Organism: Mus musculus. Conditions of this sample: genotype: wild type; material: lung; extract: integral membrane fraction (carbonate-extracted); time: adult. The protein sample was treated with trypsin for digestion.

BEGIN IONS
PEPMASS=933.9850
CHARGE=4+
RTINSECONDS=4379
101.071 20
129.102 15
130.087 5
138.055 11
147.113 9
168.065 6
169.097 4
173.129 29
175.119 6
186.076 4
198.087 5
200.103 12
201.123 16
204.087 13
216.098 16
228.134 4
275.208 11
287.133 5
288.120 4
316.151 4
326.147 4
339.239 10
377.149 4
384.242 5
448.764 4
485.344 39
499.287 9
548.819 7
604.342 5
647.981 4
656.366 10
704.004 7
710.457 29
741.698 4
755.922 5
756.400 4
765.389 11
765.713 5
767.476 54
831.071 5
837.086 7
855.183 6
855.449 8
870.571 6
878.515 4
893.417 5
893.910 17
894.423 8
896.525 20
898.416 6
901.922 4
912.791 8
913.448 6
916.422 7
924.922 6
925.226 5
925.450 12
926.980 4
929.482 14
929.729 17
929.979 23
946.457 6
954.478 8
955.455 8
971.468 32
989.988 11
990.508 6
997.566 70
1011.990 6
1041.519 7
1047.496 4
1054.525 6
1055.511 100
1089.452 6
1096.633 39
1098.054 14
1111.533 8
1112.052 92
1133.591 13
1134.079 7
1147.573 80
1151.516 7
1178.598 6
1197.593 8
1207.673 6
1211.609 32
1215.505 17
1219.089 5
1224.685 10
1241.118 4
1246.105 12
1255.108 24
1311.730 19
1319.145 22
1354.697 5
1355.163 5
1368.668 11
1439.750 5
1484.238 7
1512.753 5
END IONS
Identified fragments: 101.071 -> imm. Q; 129.102 -> y1-H2O; 130.087 -> y1-NH3; 147.113 -> y1; 169.097 -> internal AP; 173.129 -> a2; 198.087 -> internal QS-H2O; 200.103 -> internal AQ; 201.123 -> b2; 216.098 -> internal QS; 228.134 -> internal QV; 275.208 -> y2; 287.133 -> internal AQS; 288.120 -> internal AES; 316.151 -> b3; 339.239 -> internal PIK; 384.242 -> y8++; 448.764 -> y9++; 485.344 -> y4; 499.287 -> y10++; 548.819 -> y11++; 604.342 -> y12-NH3++; 647.981 -> b20+++; 656.366 -> y13++; 704.004 -> b22+++; 710.457 -> y7; 741.698 -> b23+++; 755.922 -> y15++; 765.389 -> b24+++; 767.476 -> y8; 837.086 -> b26+++; 878.515 -> y9-H2O; 896.525 -> y9; 912.791 -> b28+++; 929.482 -> precursor-H2O++++; 929.729 -> precursor-NH3++++; 929.979 -> precursor-NH3++++ isotope; 946.457 -> b29+++; 971.468 -> b20++; 997.566 -> y10; 1055.511 -> b22++; 1089.452 -> b12; 1096.633 -> y11; 1112.052 -> b23++; 1147.573 -> b24++; 1207.673 -> y12-NH3; 1211.609 -> b25++; 1224.685 -> y12; 1246.105 -> b26-H2O++; 1255.108 -> b26++; 1311.730 -> y13; 1319.145 -> b27++; 1368.668 -> b28++
Best match: SLDGAAAAESTDRSPRPTSAPAIAQSQVTEGPGAPIKK 90%
Modified residues: none | Precursor error: +0.8 ppm | Matched intensity: 75% | Cleavages seen: 17 of 37 | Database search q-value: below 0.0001 | Source protein: Protein 4.1 (Epb41, P48193) | Position in protein: 543-580 | Taxon: Mus musculus | Measured neutral mass: 3731.911 Da